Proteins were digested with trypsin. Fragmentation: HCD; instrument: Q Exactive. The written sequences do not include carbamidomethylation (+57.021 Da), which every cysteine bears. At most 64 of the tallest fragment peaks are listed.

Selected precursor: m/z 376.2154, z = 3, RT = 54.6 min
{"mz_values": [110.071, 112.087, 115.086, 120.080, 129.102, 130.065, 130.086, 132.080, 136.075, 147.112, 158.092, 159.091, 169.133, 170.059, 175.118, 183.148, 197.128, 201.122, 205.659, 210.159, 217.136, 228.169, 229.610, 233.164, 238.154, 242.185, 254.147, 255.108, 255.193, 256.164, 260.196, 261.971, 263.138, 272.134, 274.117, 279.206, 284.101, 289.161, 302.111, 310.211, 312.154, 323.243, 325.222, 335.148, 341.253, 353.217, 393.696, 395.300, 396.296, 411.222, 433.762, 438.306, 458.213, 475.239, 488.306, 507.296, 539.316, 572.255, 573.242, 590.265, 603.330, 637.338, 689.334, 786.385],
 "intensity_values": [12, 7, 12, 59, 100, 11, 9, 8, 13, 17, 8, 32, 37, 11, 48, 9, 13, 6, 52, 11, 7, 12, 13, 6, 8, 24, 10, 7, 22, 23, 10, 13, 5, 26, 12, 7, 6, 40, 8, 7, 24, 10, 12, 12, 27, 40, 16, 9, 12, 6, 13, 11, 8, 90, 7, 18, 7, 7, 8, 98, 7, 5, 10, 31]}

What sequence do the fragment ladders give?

Precursor: m/z 376.2154; charge: 3+; neutral mass: 1125.624 Da.

y fragments, read from the C-terminus, starting with one water and one proton (19.018):
y1 175.118: +156.100 = R
y2 289.161: +114.043 = N
y3 475.239: +186.078 = W
y4 590.265: +115.026 = D
y5 689.334: +99.069 = V
y6 786.385: +97.051 = P
MH+ - last y ion: 340.25 = a gap, left open

b ions read from the N-terminal end; the starting point is a proton (1.007):
b2 242.185: +241.178 = a gap that could be K + L/I
b3 341.253: +99.068 = V
b4 438.306: +97.053 = P

What the steps support is <241.178>VPVDWNR; they leave the rest open.

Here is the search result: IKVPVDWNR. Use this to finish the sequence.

241.178: IK, 241.179 by calculation
Whole peptide: calculated 1125.629 Da, measured 1125.624.

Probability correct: 99%
Ion assignments: y1 (175.118) | y2 (289.161) | y3 (475.239) | y4 (590.265) | y5 (689.334) | y6 (786.385) | y6²⁺ (393.696) | b2 (242.185) | b3 (341.253) | b4 (438.306) | y1-NH3 (158.092) | y2-NH3 (272.134) | y3-NH3 (458.213) | y3-NH3²⁺ (229.610) | y4-H2O (572.255) | y4-NH3 (573.242) | b3-H2O (323.243) | int VP-CO (169.133) | int VP (197.128) | int KV (228.169) | int DW-CO (274.117) | int DW (302.111) | int PVD (312.154) | int KVP (325.222) | int VPVD (411.222) | imm(R-NH3) (112.087) | imm(W) (159.091)